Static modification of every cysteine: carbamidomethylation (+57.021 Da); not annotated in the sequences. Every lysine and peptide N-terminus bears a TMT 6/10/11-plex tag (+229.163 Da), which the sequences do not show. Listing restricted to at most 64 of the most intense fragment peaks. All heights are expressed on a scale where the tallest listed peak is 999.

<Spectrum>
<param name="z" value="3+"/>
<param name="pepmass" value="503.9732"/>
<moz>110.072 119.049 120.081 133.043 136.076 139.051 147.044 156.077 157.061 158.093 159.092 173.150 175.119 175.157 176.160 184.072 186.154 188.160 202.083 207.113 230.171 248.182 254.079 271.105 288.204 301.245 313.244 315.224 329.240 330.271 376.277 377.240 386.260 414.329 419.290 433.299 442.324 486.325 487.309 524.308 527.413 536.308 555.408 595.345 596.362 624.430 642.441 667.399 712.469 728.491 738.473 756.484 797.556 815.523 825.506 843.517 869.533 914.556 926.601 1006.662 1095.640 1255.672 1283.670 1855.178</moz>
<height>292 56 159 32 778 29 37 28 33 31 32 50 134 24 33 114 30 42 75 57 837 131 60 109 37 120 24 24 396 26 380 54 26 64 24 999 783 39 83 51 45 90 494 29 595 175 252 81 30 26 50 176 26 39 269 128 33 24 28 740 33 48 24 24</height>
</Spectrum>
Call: VIISNSAYGK, probability 0.99
PTMs: only the fixed ones
Chemical formula: C63[13C]8H118N14[15N]2O19
Calculated monoisotopic mass: 1508.8968 Da
Intensity explained: 70%
Protein: Putative GTP-binding protein 6 (GTPBP6, O43824)
Position in protein: 500-509
Order taken from the database: none
Fragment ions:
m/z 376.277: y1
m/z 433.299: y2
m/z 596.362: y3
m/z 667.399: y4
m/z 329.240: b1
m/z 442.324: b2
m/z 555.408: b3
m/z 642.441: b4
m/z 756.484: b5
m/z 843.517: b6
m/z 914.556: b7
m/z 624.430: b4-H2O
m/z 738.473: b5-H2O
m/z 825.506: b6-H2O
m/z 301.245: a1
m/z 414.329: a2
m/z 527.413: a3
m/z 728.491: a5
m/z 815.523: a6
m/z 184.072: internal SN-H2O
m/z 202.083: internal SN
m/z 136.076: immonium Y
m/z 230.171: whole tag

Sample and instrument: The sample was prepared from Homo sapiens. Conditions of this sample: strain: iPSC line with NKX2-1 GFP and SFTPC tdTomato reporters; material: iPSC-derived alveolar epithelial type 2 cells; genotype: doxycycline-inducible KRAS G12D in AAVS1; extract: whole proteome; tmt mix: doxycycline vs vehicle. enzyme=trypsin. These spectra were measured on Q Exactive HF-X. Peaks come from MaxQuant's processed lists, in which most multiply charged fragments are given as 1+.